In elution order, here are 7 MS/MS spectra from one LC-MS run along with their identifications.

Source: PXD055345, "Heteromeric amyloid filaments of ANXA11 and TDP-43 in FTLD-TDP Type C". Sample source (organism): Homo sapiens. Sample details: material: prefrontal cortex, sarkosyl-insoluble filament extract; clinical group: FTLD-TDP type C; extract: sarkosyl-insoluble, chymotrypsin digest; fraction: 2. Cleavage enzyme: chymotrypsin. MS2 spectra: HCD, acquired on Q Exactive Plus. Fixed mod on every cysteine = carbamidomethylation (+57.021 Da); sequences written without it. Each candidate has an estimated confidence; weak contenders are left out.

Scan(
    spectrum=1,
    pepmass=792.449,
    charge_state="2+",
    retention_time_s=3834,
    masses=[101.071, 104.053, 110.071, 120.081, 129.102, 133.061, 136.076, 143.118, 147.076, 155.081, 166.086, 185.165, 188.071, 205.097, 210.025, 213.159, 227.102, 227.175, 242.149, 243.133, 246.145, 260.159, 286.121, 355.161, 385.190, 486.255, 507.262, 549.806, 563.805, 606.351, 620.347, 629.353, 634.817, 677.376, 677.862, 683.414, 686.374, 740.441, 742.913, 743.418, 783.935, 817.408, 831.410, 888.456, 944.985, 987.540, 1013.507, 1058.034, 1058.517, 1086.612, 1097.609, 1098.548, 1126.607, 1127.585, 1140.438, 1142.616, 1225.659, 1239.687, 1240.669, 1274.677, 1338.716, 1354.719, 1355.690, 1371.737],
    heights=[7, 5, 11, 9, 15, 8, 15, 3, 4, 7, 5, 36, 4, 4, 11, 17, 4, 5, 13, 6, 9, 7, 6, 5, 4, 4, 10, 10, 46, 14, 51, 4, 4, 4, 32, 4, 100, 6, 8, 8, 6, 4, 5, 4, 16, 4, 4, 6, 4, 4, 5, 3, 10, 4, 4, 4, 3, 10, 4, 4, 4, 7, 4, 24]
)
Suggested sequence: VLPGMVERSKGAILN
Chance of being right: 99%
Other possibilities: n/a
Marked peaks:
m/z 104.05: M immonium
m/z 133.06: y1
m/z 155.08: internal-PG
m/z 185.17: a2
m/z 213.16: b2
m/z 227.18: internal-IL
m/z 242.15: internal-GAI
m/z 246.15: y2
m/z 286.12: internal-PGM
m/z 385.19: internal-PGMV
m/z 677.38: y13-H2O²⁺
m/z 677.86: y13-NH3²⁺
m/z 686.37: y13²⁺
m/z 742.91: y14²⁺
m/z 743.42: y14²⁺ 13C
m/z 783.94: precursor-NH3²⁺
m/z 987.54: y9
m/z 1086.61: y10
m/z 1097.61: b10
m/z 1225.66: b12
m/z 1274.68: y12
m/z 1354.72: y13-NH3
m/z 1371.74: y13

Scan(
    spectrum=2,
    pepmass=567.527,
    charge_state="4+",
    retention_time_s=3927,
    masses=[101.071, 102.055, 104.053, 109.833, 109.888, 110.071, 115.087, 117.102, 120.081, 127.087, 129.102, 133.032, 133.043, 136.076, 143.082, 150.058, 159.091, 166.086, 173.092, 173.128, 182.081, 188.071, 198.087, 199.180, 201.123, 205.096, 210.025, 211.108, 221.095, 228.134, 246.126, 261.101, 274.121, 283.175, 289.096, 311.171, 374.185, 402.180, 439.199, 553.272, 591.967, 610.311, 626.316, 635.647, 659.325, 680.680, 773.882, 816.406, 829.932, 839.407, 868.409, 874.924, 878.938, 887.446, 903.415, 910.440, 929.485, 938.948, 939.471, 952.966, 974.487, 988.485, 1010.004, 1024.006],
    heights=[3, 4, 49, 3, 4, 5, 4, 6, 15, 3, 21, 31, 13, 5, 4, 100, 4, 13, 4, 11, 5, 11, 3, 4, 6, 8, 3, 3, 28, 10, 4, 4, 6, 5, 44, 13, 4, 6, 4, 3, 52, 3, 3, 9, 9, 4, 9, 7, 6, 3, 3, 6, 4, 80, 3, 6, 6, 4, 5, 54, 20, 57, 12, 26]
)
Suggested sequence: VQKARLAEQAERYDDMAAAM
Chance of being right: 90%
Other possibilities: n/a
Marked peaks:
m/z 101.07: Q immonium
m/z 102.06: E immonium
m/z 104.05: M immonium
m/z 115.09: internal-AA-CO
m/z 136.08: Y immonium
m/z 143.08: internal-AA
m/z 150.06: y1
m/z 211.11: b2-NH3
m/z 221.10: y2
m/z 228.13: b2
m/z 274.12: y3-H2O
m/z 591.97: b15³⁺
m/z 635.65: b16³⁺
m/z 659.33: b17³⁺
m/z 829.93: b14²⁺
m/z 878.94: b15-NH3²⁺
m/z 887.45: b15²⁺
m/z 952.97: b16²⁺
m/z 988.49: b17²⁺
m/z 1024.01: b18²⁺

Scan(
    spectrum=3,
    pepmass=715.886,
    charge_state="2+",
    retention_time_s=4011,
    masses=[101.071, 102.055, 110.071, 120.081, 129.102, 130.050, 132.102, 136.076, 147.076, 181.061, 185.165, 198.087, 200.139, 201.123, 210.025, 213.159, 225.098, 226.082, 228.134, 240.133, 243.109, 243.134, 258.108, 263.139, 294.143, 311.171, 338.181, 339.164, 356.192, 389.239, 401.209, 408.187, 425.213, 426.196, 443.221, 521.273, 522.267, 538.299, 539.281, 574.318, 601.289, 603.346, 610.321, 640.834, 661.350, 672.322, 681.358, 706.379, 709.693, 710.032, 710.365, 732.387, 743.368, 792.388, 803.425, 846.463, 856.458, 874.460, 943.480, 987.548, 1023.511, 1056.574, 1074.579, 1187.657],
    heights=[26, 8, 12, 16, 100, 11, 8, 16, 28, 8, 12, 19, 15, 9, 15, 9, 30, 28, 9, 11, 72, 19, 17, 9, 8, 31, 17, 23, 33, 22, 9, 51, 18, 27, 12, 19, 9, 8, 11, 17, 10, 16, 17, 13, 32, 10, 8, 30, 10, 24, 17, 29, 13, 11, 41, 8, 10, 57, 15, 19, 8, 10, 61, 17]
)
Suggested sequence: QNISLAAASGGAKEL isolated at M+1
Chance of being right: 99%
Other possibilities: n/a
Marked peaks:
m/z 101.07: a1
m/z 102.06: E immonium
m/z 132.10: y1
m/z 200.14: internal-AK
m/z 201.12: internal-IS
m/z 225.10: b2-H2O
m/z 226.08: b2-NH3
m/z 228.13: internal-NI
m/z 243.11: b2
m/z 243.13: y2-H2O
m/z 338.18: b3-H2O
m/z 339.16: b3-NH3
m/z 356.19: b3
m/z 389.24: y3
m/z 425.21: b4-H2O
m/z 426.20: b4-NH3
m/z 443.22: b4
m/z 538.30: b5-H2O
m/z 539.28: b5-NH3
m/z 574.32: y6
m/z 610.32: b6-NH3
m/z 640.83: b14-H2O²⁺
m/z 661.35: y7
m/z 681.36: b7-NH3
m/z 706.38: precursor-H2O²⁺
m/z 732.39: y8
m/z 803.43: y9
m/z 856.46: b9
m/z 874.46: y10
m/z 987.55: y11
m/z 1023.51: b12-H2O
m/z 1056.57: y12-H2O
m/z 1074.58: y12
m/z 1187.66: y13

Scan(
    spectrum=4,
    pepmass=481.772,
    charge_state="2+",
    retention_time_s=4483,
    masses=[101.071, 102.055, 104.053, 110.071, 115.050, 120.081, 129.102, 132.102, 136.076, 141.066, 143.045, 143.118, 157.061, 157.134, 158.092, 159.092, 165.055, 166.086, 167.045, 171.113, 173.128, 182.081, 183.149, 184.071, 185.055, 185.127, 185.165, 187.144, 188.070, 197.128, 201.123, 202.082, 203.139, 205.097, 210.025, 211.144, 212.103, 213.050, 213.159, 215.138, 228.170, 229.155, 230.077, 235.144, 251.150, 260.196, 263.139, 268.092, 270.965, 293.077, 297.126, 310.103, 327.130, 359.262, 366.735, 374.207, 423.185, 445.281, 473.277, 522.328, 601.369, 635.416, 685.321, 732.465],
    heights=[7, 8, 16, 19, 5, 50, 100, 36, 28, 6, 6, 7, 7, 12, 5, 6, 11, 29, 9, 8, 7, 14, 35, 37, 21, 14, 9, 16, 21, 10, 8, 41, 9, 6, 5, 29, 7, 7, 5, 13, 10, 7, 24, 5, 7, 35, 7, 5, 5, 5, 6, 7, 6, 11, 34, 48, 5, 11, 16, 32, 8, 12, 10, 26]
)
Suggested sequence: NDPIYVKL isolated at M+1
Chance of being right: 99%
Other possibilities: n/a
Marked peaks:
m/z 132.10: y1
m/z 136.08: Y immonium
m/z 202.08: a2
m/z 213.05: b2-NH3
m/z 230.08: b2
m/z 260.20: y2
m/z 310.10: b3-NH3
m/z 327.13: b3
m/z 359.26: y3
m/z 366.74: y6²⁺
m/z 374.21: internal-PIY
m/z 423.19: b4-NH3
m/z 473.28: internal-PIYV
m/z 522.33: y4
m/z 601.37: internal-PIYVK
m/z 635.42: y5
m/z 685.32: b6-NH3
m/z 732.47: y6

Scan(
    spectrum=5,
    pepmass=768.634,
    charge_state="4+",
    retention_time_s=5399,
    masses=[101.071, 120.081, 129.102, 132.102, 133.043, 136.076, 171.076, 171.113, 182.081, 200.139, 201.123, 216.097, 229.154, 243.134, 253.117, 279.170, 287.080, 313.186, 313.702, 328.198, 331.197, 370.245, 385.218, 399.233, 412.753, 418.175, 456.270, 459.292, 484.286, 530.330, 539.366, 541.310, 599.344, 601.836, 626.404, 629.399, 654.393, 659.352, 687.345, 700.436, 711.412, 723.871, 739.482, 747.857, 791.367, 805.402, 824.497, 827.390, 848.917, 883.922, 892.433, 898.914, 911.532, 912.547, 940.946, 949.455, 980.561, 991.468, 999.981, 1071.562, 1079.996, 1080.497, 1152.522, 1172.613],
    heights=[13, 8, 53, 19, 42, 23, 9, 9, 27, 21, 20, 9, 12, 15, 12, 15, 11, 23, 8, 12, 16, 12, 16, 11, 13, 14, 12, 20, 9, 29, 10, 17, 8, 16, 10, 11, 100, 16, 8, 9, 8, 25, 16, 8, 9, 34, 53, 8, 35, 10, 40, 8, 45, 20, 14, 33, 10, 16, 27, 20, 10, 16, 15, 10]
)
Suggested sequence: DIRVGLIGSCTNSSYEDMGRSAAVAKQAL isolated at M+2
Chance of being right: 99%
Other possibilities: n/a
Marked peaks:
m/z 101.07: Q immonium
m/z 132.10: y1
m/z 133.04: C(cam) immonium
m/z 136.08: Y immonium
m/z 171.11: internal-GL
m/z 200.14: internal-AK
m/z 201.12: a2
m/z 216.10: internal-TN
m/z 313.19: y3-H2O
m/z 328.20: internal-AKQ
m/z 331.20: y3
m/z 370.25: internal-AVAK
m/z 385.22: b3
m/z 399.23: internal-AKQA
m/z 412.75: b8²⁺
m/z 418.18: internal-IGSC
m/z 456.27: b9²⁺
m/z 459.29: y4
m/z 484.29: b4
m/z 530.33: y5
m/z 541.31: b5
m/z 601.84: y12²⁺
m/z 629.40: y6
m/z 654.39: b6
m/z 659.35: y13²⁺
m/z 687.35: b13²⁺
m/z 700.44: y7
m/z 723.87: y14²⁺
m/z 805.40: y15²⁺
m/z 824.50: b8
m/z 848.92: y16²⁺
m/z 883.92: y17-NH3²⁺
m/z 892.43: y17²⁺
m/z 911.53: b9
m/z 940.95: y18-NH3²⁺
m/z 949.46: y18²⁺
m/z 991.47: y19-NH3²⁺
m/z 999.98: y19²⁺
m/z 1071.56: b10
m/z 1080.00: y20²⁺
m/z 1080.50: y20²⁺ 13C
m/z 1172.61: b11

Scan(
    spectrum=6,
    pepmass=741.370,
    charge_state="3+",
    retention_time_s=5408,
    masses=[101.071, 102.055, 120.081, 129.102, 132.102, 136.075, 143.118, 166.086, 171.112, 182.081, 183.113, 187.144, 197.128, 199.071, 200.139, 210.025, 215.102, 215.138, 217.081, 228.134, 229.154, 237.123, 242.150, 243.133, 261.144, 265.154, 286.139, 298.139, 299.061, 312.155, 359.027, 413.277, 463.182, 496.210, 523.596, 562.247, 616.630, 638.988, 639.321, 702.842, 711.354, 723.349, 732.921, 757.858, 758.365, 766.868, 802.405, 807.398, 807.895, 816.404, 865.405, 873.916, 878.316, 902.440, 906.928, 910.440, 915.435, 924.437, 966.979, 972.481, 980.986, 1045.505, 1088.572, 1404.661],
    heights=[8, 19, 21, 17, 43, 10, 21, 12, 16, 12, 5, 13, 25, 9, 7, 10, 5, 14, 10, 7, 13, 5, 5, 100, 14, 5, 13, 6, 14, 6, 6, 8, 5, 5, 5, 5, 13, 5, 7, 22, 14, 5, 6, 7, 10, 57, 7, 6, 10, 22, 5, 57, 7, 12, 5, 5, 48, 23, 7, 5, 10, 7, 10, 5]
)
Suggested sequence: AVDFEKRIEGSGDQVDTLEL isolated at M+1
Chance of being right: 99%
Other possibilities: n/a
Marked peaks:
m/z 101.07: Q immonium
m/z 102.06: E immonium
m/z 120.08: F immonium
m/z 132.10: y1
m/z 143.12: a2
m/z 171.11: b2
m/z 187.14: internal-TL-CO
m/z 197.13: internal-TL-H2O
m/z 199.07: internal-DT-H2O
m/z 200.14: internal-QV-CO
m/z 215.10: internal-VD
m/z 215.14: internal-TL
m/z 217.08: internal-DT
m/z 228.13: internal-QV
m/z 243.13: y2-H2O
m/z 261.14: y2
m/z 286.14: b3
m/z 562.25: b5
m/z 702.84: b13²⁺
m/z 757.86: b14-H2O²⁺
m/z 758.37: b14-H2O²⁺ 13C
m/z 766.87: b14²⁺
m/z 807.40: b15-H2O²⁺
m/z 807.90: b15-NH3²⁺
m/z 816.40: b15²⁺
m/z 865.41: b16-NH3²⁺
m/z 873.92: b16²⁺
m/z 915.44: y8-NH3
m/z 924.44: b17²⁺
m/z 980.99: b18²⁺
m/z 1045.51: b19²⁺
m/z 1088.57: b9
m/z 1404.66: b13

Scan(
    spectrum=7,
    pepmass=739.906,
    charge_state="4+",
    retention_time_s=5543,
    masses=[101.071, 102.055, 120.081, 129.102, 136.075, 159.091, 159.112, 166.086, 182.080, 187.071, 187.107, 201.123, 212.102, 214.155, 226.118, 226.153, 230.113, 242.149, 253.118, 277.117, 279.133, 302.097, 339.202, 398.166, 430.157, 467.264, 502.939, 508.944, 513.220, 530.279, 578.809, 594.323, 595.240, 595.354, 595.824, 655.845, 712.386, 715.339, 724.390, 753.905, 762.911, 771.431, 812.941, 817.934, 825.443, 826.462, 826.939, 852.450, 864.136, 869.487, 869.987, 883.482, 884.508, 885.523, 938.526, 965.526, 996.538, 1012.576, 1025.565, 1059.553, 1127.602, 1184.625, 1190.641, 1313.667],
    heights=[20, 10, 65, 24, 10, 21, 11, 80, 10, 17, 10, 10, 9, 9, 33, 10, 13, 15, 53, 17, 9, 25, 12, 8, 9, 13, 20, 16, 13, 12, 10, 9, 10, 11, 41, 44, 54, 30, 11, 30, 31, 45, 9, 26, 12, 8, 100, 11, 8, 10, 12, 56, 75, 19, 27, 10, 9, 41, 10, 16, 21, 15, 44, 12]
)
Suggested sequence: KPTYQDRVAPPGLTQIPQIQKTEISF isolated at M+1
Chance of being right: 99%
Other possibilities: n/a
Marked peaks:
m/z 101.07: Q immonium
m/z 102.06: E immonium
m/z 120.08: F immonium
m/z 136.08: Y immonium
m/z 166.09: y1
m/z 201.12: internal-IS
m/z 212.10: internal-TQ-H2O
m/z 214.16: internal-QI-CO
m/z 226.12: internal-PQ
m/z 226.15: b2
m/z 230.11: internal-TQ
m/z 242.15: internal-QI
m/z 253.12: y2
m/z 339.20: internal-QIP
m/z 467.26: internal-QIPQ
m/z 508.94: b14³⁺
m/z 530.28: b9²⁺
m/z 578.81: b10²⁺
m/z 594.32: internal-PPGLTQ
m/z 595.35: internal-PQIQK
m/z 595.82: y10²⁺
m/z 655.85: b12²⁺
m/z 712.39: b13²⁺
m/z 715.34: b6-H2O
m/z 724.39: y6
m/z 753.91: b14-H2O²⁺
m/z 762.91: b14²⁺
m/z 817.93: b15-H2O²⁺
m/z 826.94: b15²⁺
m/z 852.45: y7
m/z 864.14: b23³⁺
m/z 883.48: b16²⁺
m/z 965.53: y8
m/z 1025.57: y19-NH3²⁺
m/z 1059.55: b9
m/z 1190.64: y10